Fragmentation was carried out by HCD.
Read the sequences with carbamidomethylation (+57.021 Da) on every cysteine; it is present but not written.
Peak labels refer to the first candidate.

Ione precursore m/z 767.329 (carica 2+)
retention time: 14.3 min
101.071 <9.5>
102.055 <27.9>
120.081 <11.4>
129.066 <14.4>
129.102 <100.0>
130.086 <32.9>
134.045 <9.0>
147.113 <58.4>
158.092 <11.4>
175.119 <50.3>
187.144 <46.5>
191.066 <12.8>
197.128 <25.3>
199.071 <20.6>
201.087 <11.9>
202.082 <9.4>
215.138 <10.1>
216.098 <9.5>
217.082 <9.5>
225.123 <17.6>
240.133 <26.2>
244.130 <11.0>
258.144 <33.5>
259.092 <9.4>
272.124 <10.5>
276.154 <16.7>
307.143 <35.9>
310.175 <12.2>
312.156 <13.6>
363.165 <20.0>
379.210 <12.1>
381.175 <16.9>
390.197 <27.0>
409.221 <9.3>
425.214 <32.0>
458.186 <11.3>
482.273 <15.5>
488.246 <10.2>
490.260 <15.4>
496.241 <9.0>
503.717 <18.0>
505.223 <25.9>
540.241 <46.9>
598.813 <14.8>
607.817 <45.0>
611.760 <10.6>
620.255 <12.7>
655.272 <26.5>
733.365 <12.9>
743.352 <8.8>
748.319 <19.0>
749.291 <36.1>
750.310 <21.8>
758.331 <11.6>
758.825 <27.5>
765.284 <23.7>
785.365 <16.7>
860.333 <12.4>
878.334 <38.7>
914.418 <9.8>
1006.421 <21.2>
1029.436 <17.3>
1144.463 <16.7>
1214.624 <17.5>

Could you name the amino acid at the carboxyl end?
It is lysine (K).

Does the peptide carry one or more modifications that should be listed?
Yes; cyclisation to pyroglutamate on the N-terminus.

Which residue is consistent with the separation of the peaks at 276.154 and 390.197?
Gap of 114.043 observed, consistent with residue mass 114.043 for asparagine (N).

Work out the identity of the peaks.
y1 +K = 147.113; y2 +E = 276.154; y3 +N = 390.197; y4 +D = 505.223; y5 +D = 620.255; y6 +E = 749.291; y7 +E = 878.334; y8 +K = 1006.421; y8^2+ = 503.717; y10^2+ +SE = 611.760; y11^2+ +S = 655.272; b2 +(pyro)-QI = 225.123; b3 +S = 312.156; b7 = 785.365; b8 +E = 914.418; b9 +D = 1029.436; b10 +D = 1144.463; y1-18 = 129.102; y1-17 = 130.086; y2-18 = 258.144; y7-18 = 860.333; b4-18 = 381.175; a2 = 197.128; parent-18^2+ = 758.331; parent-17^2+ = 758.825; int. SE-18 = 199.071; int. SE = 217.082; int. EE = 259.092; imm Q = 101.071; imm E = 102.055

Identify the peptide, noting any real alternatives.
- (pyro)-QISSEKEEDDNEK, near certain, 99%